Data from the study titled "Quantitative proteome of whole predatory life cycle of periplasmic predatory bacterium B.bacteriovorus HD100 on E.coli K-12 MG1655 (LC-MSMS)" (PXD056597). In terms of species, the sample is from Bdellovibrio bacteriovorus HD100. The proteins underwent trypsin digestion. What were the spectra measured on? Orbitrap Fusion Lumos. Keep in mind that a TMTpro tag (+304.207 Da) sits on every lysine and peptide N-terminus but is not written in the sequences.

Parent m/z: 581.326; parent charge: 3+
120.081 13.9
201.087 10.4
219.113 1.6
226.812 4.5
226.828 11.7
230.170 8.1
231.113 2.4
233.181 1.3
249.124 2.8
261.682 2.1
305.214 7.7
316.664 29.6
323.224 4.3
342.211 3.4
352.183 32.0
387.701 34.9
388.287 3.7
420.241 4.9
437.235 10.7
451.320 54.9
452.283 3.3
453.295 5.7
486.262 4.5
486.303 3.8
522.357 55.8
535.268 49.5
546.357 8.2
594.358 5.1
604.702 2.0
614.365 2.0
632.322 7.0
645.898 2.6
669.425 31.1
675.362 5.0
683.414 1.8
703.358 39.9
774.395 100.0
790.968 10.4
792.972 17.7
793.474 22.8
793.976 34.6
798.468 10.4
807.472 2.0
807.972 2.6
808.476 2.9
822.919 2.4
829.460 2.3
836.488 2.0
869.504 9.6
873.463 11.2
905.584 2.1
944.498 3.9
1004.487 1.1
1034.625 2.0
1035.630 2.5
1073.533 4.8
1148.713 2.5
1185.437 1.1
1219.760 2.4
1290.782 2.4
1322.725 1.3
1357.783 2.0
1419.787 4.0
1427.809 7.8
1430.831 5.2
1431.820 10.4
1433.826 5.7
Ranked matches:
#1 DDPAAVAEFAK	very high, 99%
PTMs: only the fixed ones | Backbone bonds with an ion: 10 of 10 | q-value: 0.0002 | Taxon: Bdellovibrio bacteriovorus | Residues the ladder does not order: none
Assignments:
immonium F	120.081
internal-AE	201.087
internal-FA	219.113
y2^2+	261.682
whole tag	305.214
b1	420.241
y1	451.320
y2	522.357
b2	535.268
b3	632.322
y3	669.425
a4	675.362
b4	703.358
b5	774.395
y4	798.468
y5	869.504
b6	873.463
b7	944.498
b8	1073.533
y10	1322.725